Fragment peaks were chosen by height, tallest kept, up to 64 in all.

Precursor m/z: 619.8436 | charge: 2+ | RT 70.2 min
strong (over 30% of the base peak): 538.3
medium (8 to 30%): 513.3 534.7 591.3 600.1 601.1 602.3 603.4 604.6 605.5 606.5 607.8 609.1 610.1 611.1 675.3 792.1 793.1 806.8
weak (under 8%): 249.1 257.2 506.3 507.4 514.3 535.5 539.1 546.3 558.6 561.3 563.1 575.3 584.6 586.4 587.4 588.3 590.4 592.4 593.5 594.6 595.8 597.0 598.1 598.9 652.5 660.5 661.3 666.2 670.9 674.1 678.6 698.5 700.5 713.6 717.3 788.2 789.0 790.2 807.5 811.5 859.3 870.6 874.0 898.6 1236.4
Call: GIGLSLHDAIDK
ID confidence: confident, 99%
Other contenders: none
Modified residues: none
Formula: C54H91N15O18
Calculated monoisotopic mass: 1237.6667 Da
Matched intensity: 37%
Bond coverage: 7 of 11
Species: Streptococcus agalactiae
Neutral mass: 1237.673 Da
Fragment annotation:
- b11-H2O²⁺, 538.3
- a6, 513.3
- parent-H2O²⁺, 611.1
- y10²⁺, 534.7
- y11²⁺, 591.3
- y9²⁺, 506.3
- y8, 898.6
- y6, 698.5
- y5, 561.3
- y7, 811.5
- b7-H2O, 660.5
- b7, 678.6

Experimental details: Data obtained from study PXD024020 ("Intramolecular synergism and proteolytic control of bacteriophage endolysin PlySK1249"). The study's record names Streptococcus agalactiae FSL S3-026 and Streptococcus dysgalactiae subsp. equisimilis SK1249. Protein digestion was performed with trypsin. Fragment tolerance: 0.5 m/z.